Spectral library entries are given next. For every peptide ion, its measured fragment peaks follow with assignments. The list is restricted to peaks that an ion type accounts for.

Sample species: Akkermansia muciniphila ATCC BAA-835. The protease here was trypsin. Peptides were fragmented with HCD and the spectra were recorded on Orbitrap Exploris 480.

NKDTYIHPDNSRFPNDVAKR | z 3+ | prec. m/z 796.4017
1. 110.071 ... 6% "imm H"
2. 175.119 ... 21% "y1"
3. 226.118 ... 16% "b2-NH3"
4. 243.145 ... 10% "b2"
5. 340.163 ... 4% "b3-H2O"
6. 341.146 ... 5% "b3-NH3"
7. 358.172 ... 15% "b3"
8. 459.220 ... 5% "b4"
9. 473.320 ... 21% "y4"
10. 622.283 ... 8% "b5"
11. 652.346 ... 23% "y11^2"
12. 677.345 ... 7% "y17^3"
13. 709.860 ... 4% "y12^2"
14. 715.690 ... 9% "y18^3"
15. 735.367 ... 11% "b6"
16. 749.874 ... 5% "y13-NH3^2"
17. 758.387 ... 100% "y13^2"
18. 790.728 ... 46% "precursor-NH3^3"
19. 799.441 ... 5% "y7"
20. 826.917 ... 78% "y14^2"
21. 844.437 ... 5% "a7"
22. 854.412 ... 3% "b7-H2O"
23. 872.427 ... 19% "b7"
24. 883.462 ... 44% "y15^2"
25. 946.516 ... 4% "y8"
26. 957.947 ... 4% "b16^2"
27. 964.992 ... 27% "y16^2"
28. 1015.516 ... 51% "y17^2"
29. 1064.520 ... 9% "y18-NH3^2"
30. 1073.034 ... 82% "y18^2"
31. 1084.512 ... 5% "b9"
32. 1107.049 ... 4% "b19^2"
33. 1107.551 ... 7% "b19^2 13C"
Confidence: 0.99